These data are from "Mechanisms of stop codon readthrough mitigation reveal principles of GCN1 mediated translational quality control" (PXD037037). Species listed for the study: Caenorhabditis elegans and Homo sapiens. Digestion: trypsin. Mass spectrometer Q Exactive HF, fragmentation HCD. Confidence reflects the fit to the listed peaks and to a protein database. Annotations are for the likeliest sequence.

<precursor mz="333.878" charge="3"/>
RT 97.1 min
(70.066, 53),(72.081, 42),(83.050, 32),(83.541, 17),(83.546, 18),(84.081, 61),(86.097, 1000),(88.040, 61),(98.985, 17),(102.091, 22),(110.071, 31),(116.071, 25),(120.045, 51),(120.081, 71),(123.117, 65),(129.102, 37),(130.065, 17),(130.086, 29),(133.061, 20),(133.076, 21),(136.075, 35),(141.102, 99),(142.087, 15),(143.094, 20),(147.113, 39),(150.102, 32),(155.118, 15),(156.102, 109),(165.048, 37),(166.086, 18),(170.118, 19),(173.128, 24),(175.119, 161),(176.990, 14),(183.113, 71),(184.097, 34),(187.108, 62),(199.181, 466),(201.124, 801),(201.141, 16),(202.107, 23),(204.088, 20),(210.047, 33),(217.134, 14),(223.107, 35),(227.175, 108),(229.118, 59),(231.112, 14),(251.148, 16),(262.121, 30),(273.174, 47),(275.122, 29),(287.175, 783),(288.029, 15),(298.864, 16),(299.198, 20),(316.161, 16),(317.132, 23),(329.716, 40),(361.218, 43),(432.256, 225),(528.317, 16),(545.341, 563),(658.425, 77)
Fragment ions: y1 +R (175.119), y2 +K(cm) (361.218), y3 +A (432.256), y4 +L (545.341), y4^2 (273.174), y5 +I (658.425), y5^2 (329.716), b2 +DI (229.118), y4-NH3 (528.317), a1 (88.040), a2 (201.124), internal-IL-CO (199.181), internal-IL (227.175), imm L/I (86.097)
Possible peptides: {"DILILAK(cm)R": "75%"}